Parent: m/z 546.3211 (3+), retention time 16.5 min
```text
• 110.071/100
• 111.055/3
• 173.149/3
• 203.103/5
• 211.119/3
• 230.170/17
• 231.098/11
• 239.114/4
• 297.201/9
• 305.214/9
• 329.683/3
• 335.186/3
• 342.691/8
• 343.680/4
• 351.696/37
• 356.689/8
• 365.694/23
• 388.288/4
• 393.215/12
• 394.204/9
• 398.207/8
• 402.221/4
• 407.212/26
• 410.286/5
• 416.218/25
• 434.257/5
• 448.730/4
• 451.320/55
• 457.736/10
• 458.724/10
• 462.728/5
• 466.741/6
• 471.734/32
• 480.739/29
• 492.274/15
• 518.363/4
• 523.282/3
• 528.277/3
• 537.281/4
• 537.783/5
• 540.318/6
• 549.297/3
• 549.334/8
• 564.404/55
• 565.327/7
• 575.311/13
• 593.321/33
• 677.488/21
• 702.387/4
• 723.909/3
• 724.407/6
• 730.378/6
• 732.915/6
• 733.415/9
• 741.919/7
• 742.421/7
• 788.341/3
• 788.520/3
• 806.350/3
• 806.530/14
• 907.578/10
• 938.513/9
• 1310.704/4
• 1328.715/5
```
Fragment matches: none made
Candidate: unidentified
Neutral mass: 1635.941 Da

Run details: Origin (species): Mus musculus. Sample conditions: extract: streptavidin-enriched biotinylated proteins; fraction: fraction 4. The sample was digested using trypsin. Tandem mass spectra were obtained by HCD.